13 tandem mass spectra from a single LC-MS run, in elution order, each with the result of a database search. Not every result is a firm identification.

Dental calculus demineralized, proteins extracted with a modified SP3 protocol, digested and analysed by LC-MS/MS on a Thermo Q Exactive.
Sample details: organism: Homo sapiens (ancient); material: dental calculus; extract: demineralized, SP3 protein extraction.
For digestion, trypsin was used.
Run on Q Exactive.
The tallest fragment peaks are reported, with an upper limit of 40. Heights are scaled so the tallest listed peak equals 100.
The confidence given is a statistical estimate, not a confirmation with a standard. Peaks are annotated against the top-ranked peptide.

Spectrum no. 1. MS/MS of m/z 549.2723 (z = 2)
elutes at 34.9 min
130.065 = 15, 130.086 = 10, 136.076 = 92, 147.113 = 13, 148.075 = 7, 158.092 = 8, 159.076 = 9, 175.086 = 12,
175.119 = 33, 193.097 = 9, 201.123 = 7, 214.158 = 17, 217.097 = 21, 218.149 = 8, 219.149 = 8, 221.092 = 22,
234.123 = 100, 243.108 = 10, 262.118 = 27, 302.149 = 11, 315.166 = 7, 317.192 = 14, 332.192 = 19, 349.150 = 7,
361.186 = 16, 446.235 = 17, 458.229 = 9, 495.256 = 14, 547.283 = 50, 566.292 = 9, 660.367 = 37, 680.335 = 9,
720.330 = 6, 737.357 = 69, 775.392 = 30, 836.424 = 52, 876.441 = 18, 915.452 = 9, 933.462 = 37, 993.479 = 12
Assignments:
- 175.12: y1
- 317.19: y3
- 446.24: y4
- 547.28: y5
- 660.37: y6
- 775.39: y7
- 876.44: y8
- 933.46: y9
- 221.09: b2
- 158.09: y1-NH3
- 915.45: y9-H2O
- 458.23: y9-H2O++
- 193.10: a2
- 159.08: int. GT
- 136.08: Imm-Y
Match: YGTDLTEAAR via the M+1 peak
Match confidence: 0.90
Alternative assignments: none
Matched intensity: 45% | Bonds covered: 8 of 9

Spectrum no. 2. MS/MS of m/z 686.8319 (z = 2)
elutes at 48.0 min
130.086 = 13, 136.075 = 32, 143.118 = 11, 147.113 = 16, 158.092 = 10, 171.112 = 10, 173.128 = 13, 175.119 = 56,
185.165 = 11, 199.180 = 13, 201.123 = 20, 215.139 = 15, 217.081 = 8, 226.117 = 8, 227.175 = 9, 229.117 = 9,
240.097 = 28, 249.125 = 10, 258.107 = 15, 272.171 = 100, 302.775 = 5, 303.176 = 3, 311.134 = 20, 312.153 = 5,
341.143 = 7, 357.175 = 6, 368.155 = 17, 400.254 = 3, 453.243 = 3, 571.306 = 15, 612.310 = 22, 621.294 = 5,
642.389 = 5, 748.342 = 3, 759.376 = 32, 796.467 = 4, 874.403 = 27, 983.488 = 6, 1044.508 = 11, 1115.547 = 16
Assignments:
- 175.12: y1
- 272.17: y2
- 612.31: y5
- 759.38: y6
- 874.40: y7
- 1044.51: y9
- 1115.55: y10
- 258.11: b2
- 158.09: y1-NH3
- 240.10: b2-H2O
- 311.13: b3-H2O
- 368.16: b4-H2O
- 143.12: int. GI-CO
- 171.11: int. GI
- 201.12: int. ID-CO
- 226.12: int. PQ
- 229.12: int. ID
- 341.14: int. PQD
- 357.18: int. AGID
Match: EQAGIDFPQDPR
Match confidence: 0.98
Alternative assignments: none
Matched intensity: 68% | Bonds covered: 7 of 11

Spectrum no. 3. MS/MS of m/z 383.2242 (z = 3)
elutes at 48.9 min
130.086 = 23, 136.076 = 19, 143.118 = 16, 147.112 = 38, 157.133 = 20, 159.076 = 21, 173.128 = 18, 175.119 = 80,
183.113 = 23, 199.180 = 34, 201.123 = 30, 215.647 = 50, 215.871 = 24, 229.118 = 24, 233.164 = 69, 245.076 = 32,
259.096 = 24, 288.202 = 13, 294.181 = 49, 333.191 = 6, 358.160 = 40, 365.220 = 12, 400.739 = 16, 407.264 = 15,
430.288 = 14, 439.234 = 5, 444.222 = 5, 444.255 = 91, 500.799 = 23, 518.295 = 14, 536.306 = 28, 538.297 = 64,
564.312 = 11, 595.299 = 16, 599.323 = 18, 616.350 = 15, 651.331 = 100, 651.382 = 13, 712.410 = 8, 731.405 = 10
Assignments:
- 175.12: y1
- 430.29: y3
- 215.65: y3++
- 616.35: y5
- 365.22: y6++
- 400.74: y7++
- 444.26: y8++
- 500.80: y9++
- 599.32: y5-NH3
- 712.41: y6-NH3
- 233.16: a2
Match: FLSAIADVRR
Match confidence: 0.99
Alternative assignments: none
Matched intensity: 35% | Bonds covered: 7 of 9

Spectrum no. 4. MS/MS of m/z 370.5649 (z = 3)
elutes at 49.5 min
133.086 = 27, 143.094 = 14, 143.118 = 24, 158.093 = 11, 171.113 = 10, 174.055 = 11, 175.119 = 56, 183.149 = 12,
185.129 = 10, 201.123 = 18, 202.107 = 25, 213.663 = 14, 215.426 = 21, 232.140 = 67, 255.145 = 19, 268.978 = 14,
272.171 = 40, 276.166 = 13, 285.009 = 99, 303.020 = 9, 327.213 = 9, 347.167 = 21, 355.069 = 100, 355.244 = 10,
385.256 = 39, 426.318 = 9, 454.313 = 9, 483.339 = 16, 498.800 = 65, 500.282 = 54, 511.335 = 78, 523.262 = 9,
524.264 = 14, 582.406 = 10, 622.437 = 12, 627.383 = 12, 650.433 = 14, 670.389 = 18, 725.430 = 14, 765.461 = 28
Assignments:
- 175.12: y1
- 232.14: y2
- 347.17: y3
- 670.39: y6
- 276.17: y7+++
- 498.80: y9++
- 171.11: b2
- 650.43: b6
- 158.09: y1-NH3
- 143.12: a2
- 622.44: a6
- 327.21: int. GIR
Match: IGIRPLIDGR
Match confidence: 0.70
Alternative assignments: IGIRPIIDGR, 0.30

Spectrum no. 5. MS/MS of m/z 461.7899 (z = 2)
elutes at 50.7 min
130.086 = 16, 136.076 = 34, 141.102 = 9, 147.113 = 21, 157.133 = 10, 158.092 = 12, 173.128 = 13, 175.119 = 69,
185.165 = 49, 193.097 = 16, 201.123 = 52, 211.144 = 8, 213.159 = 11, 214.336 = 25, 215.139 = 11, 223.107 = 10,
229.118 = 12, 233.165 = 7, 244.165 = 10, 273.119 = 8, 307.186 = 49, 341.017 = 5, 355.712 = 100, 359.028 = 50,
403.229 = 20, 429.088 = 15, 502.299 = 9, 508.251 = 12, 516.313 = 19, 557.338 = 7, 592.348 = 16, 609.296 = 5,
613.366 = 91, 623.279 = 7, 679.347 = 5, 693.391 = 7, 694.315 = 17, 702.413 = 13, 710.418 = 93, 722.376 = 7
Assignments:
- 175.12: y1
- 403.23: y3
- 516.31: y4
- 613.37: y5
- 307.19: y5++
- 710.42: y6
- 355.71: y6++
- 213.16: b2
- 158.09: y1-NH3
- 693.39: y6-NH3
- 185.17: a2
- 201.12: int. VE-CO
- 211.14: int. IP
- 229.12: int. VE
Match: VIPPLVER
Match confidence: 0.85
Alternative assignments: none
Matched intensity: 62% | Bonds covered: 5 of 7

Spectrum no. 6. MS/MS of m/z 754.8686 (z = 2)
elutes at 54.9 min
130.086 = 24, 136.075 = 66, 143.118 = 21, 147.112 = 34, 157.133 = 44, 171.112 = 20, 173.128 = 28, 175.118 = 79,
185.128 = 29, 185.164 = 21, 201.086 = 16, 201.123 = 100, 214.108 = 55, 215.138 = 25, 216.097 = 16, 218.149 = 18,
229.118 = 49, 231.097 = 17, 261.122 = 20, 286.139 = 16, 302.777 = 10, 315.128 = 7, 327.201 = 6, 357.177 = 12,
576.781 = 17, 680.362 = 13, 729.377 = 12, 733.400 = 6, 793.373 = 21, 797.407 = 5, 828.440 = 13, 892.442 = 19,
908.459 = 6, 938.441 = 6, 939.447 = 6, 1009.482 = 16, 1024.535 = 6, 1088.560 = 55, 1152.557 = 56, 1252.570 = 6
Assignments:
- 147.11: y1
- 218.15: y2
- 793.37: y7
- 892.44: y8
- 1152.56: y10
- 576.78: y10++
- 229.12: b2
- 357.18: b3
- 130.09: y1-NH3
- 729.38: y7-CH4SO
- 828.44: y8-CH4SO
- 1088.56: y10-CH4SO
- 201.12: a2
- 201.09: int. EA
- 261.12: int. PY
- 136.08: Imm-Y
Match: DLQPYVGM(+15.99)ELEAK
Match confidence: 0.85
Alternative assignments: none
Matched intensity: 53% | Bonds covered: 6 of 12

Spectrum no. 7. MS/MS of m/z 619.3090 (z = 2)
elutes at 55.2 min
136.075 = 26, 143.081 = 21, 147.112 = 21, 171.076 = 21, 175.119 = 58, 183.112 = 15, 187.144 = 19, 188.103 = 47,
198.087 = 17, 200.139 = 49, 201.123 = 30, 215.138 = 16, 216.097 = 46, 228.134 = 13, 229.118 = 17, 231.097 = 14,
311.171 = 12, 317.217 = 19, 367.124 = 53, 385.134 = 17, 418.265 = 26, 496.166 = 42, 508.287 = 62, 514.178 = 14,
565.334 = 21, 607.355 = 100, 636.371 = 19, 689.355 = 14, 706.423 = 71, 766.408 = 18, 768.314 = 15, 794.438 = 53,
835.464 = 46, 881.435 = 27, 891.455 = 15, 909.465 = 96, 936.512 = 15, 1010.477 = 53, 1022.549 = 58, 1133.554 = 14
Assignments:
- 175.12: y1
- 766.41: y6
- 881.44: y7
- 1010.48: y8
- 228.13: b2
- 200.14: a2
Match: NLEDTEFLTR
Match confidence: 0.80
Alternative assignments: none

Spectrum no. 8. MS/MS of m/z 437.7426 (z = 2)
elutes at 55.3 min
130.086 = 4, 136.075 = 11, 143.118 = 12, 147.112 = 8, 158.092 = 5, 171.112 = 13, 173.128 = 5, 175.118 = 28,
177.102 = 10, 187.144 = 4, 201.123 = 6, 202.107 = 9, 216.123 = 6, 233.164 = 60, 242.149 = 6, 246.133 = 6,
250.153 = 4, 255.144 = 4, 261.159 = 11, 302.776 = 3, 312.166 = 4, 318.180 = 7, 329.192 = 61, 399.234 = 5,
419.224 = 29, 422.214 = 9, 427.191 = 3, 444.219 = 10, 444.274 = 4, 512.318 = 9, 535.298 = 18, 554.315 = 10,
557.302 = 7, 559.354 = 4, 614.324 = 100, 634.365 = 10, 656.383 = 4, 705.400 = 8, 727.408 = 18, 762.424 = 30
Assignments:
- 175.12: y1
- 329.19: y3
- 444.22: y4
- 557.30: y5
- 614.32: y6
- 727.41: y7
- 261.16: b2
- 318.18: b3
- 158.09: y1-NH3
- 255.14: y2-NH3
- 312.17: y3-NH3
- 427.19: y4-NH3
- 233.16: a2
- 143.12: int. LG-CO
- 171.11: int. LG
Match: FLGIDGPR
Match confidence: 0.95
Alternative assignments: none
Matched intensity: 61% | Bonds covered: 6 of 7

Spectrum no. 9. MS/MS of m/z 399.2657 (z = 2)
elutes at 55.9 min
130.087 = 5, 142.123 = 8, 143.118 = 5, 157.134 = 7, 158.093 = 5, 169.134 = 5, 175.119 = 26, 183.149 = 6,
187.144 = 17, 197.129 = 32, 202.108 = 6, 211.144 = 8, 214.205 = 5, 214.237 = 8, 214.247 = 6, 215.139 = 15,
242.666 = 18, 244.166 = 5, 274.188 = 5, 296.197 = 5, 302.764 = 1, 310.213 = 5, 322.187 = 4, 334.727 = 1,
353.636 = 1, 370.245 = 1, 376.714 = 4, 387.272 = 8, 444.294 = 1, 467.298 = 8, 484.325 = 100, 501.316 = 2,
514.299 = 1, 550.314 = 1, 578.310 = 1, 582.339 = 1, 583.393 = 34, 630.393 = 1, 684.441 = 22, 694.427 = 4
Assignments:
- 175.12: y1
- 274.19: y2
- 387.27: y3
- 484.33: y4
- 242.67: y4++
- 583.39: y5
- 684.44: y6
- 215.14: b2
- 158.09: y1-NH3
- 370.25: y3-NH3
- 467.30: y4-NH3
- 197.13: b2-H2O
- 296.20: b3-H2O
- 187.14: a2
- 183.15: int. PL-CO
- 211.14: int. PL
- 310.21: int. VPL
Match: LTVPLVR
Match confidence: 0.98
Alternative assignments: none
Matched intensity: 79% | Bonds covered: 6 of 6

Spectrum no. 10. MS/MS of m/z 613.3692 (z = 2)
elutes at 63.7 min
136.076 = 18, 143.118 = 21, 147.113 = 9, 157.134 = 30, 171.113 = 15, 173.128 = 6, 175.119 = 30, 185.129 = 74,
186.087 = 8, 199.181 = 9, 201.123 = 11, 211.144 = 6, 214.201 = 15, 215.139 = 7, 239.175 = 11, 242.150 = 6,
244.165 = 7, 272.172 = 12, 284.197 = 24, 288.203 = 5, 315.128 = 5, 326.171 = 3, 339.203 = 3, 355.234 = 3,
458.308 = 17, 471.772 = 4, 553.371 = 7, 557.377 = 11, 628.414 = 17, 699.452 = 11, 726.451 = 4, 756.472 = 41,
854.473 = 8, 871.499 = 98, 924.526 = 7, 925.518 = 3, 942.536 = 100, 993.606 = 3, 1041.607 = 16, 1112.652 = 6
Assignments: nothing assigned
Match: no reliable match

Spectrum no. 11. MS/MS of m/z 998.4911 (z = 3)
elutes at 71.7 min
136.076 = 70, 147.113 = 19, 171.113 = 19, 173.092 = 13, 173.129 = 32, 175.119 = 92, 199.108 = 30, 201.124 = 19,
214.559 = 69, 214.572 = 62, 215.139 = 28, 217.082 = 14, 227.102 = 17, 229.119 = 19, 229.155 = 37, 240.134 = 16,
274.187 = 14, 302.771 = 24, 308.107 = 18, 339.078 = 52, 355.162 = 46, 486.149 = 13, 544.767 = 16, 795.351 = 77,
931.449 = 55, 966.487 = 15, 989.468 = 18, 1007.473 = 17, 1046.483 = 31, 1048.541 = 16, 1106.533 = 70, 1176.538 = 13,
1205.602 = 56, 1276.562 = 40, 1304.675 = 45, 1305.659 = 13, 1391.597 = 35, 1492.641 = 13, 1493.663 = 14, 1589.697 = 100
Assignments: nothing assigned
Match: none found

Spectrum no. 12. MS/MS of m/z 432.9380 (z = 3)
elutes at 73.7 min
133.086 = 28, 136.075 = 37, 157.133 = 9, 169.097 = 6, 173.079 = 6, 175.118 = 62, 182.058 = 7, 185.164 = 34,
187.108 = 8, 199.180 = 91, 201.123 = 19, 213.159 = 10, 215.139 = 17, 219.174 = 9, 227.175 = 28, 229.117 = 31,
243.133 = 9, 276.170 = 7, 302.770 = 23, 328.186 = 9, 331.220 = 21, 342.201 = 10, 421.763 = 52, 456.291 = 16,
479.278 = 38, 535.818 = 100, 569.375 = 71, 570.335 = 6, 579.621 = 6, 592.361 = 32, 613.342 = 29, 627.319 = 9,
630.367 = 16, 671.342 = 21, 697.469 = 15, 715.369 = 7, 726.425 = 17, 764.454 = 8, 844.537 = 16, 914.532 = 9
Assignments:
- 175.12: y1
- 331.22: y2
- 630.37: y5
- 421.76: y7++
- 479.28: y8++
- 535.82: y9++
- 592.36: y10++
- 227.18: b2
- 613.34: y5-NH3
- 726.43: y6-NH3
- 199.18: a2
- 201.12: int. LD-CO
- 215.14: int. IE-CO
- 229.12: int. LD
- 243.13: int. IE
- 328.19: int. LDV
Match: LLLDVIGIERR
Match confidence: 0.98
Alternative assignments: none
Matched intensity: 60% | Bonds covered: 7 of 10
Probable second peptide in the scan: IVELFKPLIAR [z=3] - b2 213.16, b3 342.20, y5 569.38, y6 697.47, y7 844.54

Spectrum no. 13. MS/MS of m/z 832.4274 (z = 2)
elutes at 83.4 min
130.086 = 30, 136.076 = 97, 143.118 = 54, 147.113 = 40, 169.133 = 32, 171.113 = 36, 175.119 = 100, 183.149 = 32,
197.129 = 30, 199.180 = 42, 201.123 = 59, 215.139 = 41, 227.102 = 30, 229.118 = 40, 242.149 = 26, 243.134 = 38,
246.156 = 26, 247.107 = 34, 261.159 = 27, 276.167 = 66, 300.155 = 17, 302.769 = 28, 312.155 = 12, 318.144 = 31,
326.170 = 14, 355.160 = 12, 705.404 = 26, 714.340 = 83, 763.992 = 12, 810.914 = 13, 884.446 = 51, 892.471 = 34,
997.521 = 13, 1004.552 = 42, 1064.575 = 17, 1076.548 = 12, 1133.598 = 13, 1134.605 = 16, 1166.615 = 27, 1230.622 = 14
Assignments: nothing assigned
Match: none found